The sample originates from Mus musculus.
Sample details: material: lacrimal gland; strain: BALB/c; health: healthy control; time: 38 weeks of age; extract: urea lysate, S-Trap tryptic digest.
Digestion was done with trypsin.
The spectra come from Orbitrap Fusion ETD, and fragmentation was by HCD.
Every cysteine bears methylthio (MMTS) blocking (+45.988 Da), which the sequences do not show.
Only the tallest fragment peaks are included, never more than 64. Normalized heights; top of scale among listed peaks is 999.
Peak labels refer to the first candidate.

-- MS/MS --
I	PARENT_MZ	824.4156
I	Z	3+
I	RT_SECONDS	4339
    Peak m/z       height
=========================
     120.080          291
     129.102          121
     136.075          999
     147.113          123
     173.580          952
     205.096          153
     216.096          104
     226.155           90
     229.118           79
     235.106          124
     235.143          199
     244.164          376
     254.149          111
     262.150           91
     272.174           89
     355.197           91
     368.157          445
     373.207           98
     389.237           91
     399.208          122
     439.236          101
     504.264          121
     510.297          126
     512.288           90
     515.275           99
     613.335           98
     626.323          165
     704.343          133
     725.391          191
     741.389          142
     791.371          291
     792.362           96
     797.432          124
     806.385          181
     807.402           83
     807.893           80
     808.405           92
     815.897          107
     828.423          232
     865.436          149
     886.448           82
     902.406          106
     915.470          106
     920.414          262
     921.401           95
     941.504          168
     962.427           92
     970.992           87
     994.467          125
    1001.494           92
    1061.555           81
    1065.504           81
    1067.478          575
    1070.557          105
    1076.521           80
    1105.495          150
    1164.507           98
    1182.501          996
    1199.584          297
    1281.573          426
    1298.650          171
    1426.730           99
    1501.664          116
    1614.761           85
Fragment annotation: a3 244.164; y10 1199.584; y7 828.423; y11 1298.650; y8 941.504; y6 741.389; y3 399.208; b3-H2O 254.149; y9 1070.557; y12 1426.730; y5 613.335; y2 262.150; y4 512.288; y14 1614.761; y14^2+ 807.893
Proposed peptides:
1) ASLENQTLSTQVEELSQTLHSR (99%)
PTMs: none; Formula: C102H171N31O40; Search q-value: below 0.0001; Source protein: GRIP and coiled-coil domain-containing protein 2 (Gcc2, Q8CHG3); Protein positions: 862-883; Organism: Mus musculus; Observed mass: 2470.225 Da; Residues whose order the peaks leave open: A1-L8, S9-T10, S21-R22
Probably co-isolated: FGYVDFESAEDLEK (2+), giving y1 147.113; b2 205.096; b3 368.157; y3 389.237; y4 504.264; y7 791.371; y8 920.414; y9 1067.478; y10 1182.501; y11 1281.573